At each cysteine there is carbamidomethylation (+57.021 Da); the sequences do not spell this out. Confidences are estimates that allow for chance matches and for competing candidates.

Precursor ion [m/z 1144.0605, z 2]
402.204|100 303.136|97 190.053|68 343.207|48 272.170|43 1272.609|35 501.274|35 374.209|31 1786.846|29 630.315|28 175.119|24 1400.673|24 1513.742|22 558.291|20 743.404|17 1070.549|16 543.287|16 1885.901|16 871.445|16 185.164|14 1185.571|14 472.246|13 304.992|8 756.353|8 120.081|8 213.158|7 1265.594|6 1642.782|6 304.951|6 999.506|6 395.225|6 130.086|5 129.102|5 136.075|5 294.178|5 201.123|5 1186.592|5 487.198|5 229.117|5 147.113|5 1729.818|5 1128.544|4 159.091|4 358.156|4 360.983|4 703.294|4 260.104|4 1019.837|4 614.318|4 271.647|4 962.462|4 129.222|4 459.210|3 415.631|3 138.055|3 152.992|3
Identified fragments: 175.12 y1 +R; 272.17 y2 +P; 343.21 y3 +A; 472.25 y4 +E; 543.29 y5 +A; 630.32 y6 +S; 743.40 y7 +L; 871.45 y8 +Q; 999.51 y9 +Q; 1070.55 y10 +A; 1185.57 y11 +D; 1272.61 y12 +S; 1400.67 y13 +Q; 1513.74 y14 +L; 1642.78 y15 +E; 1729.82 y16 +S; 1786.85 y17 +G; 1885.90 y18 +V; 190.05 b1 +[Acetyl]-M[Oxidation]; 303.14 b2 +L; 402.20 b3 +V; 501.27 b4 +V; 558.29 b5 +G; 756.35 b7-H2O; 374.21 a3; 185.16 int(LV-CO); 201.12 int(LS); 213.16 int(LV)
Top hit: [Acetyl]-M[Oxidation]LVVGSELQSDAQQLSAEAPR
Estimated confidence: almost certain
Modified residues: acetylation on the N-terminus and oxidation on M1
Molecular formula: C95H159N27O36S
Mass error: -4.3 ppm
Intensity explained: 85%
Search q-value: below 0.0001
Neutral mass: 2286.106 Da

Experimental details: Sample from Mus musculus. Sample details: material: male germ cells; fraction: fraction 1. Proteolytic enzyme: trypsin. Run on Q Exactive HF, fragmented with HCD.